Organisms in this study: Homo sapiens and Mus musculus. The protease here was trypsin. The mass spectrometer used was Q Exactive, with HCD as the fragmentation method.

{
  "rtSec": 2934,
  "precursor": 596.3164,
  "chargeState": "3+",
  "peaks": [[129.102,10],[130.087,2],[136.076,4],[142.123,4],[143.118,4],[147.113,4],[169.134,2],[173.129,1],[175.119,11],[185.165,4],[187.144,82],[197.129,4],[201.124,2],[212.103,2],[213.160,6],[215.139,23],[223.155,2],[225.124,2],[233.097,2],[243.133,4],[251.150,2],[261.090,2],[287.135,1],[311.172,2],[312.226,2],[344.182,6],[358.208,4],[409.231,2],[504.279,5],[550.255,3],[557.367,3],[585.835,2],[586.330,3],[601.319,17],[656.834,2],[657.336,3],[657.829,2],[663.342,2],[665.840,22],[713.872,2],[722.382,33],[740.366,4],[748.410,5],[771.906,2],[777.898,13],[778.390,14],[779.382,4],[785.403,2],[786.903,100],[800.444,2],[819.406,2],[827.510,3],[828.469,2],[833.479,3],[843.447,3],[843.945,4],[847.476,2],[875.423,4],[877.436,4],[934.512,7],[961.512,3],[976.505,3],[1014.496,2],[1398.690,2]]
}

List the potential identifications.
* TIEIEGLRGANESLER, 0.99

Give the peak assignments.
- 173.129: SL-CO internal
- 175.119: y1
- 187.144: a2
- 197.129: b2-H2O
- 201.124: SL internal
- 215.139: b2
- 225.124: IE-H2O internal
- 243.133: IE internal
- 287.135: y2-NH3
- 344.182: b3
- 504.279: y4
- 601.319: y11(2+)
- 656.834: y12-H2O(2+)
- 657.336: y12-H2O(2+) iso1
- 665.840: y12(2+)
- 713.872: y13-NH3(2+)
- 722.382: y13(2+)
- 777.898: y14-H2O(2+)
- 778.390: y14-NH3(2+)
- 786.903: y14(2+)
- 843.447: y15(2+)
- 843.945: y15(2+) iso1
- 875.423: y8
- 1014.496: y9-NH3

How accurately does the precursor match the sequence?
That is an error of +3.0 ppm, since the calculated m/z is 596.3146.

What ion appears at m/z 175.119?
Ion y1 is the peak at m/z 175.119: the last residue (R), charge 1+.